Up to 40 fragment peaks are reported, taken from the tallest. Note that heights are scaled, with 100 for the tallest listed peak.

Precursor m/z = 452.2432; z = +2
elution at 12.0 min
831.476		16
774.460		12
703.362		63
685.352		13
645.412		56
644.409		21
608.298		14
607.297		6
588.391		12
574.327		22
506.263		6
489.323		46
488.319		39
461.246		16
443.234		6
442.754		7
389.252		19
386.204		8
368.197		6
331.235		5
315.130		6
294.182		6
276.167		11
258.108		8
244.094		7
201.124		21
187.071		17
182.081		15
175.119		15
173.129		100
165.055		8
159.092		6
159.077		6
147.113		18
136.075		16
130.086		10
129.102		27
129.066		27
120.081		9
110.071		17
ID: SLEQDALK
Conf.: confident, 99%
Molecular formula: C38H66N10O15
Calculated monoisotopic mass: 902.4709 Da
Mass error: +1.0 ppm
Explained intensity: 38%
Cleavages seen: 4 of 7
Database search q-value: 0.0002
Identified fragments: 147.113 is y1 | 331.235 is y3 | 574.327 is y5 | 703.362 is y6 | 201.124 is b2 | 129.102 is y1-H2O | 130.086 is y1-NH3 | 685.352 is y6-H2O | 173.129 is a2 | 443.234 is prec-H2O^2
Probable second peptide in the scan: AGEGVVITR [z=2] - 129.066 is b2 | 175.119 is y1 | 258.108 is b3 | 276.167 is y2 | 315.130 is b4 | 389.252 is y3 | 488.319 is y4 | 644.409 is y6

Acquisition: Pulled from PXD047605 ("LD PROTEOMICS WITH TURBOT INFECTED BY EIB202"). Sample: Scophthalmus maximus. The sample: material: liver lipid droplets; time: 48 hours post-injection; treatment: PBS injection (control). The sample was digested using trypsin. Fragmentation by HCD; spectra measured on Q Exactive HF.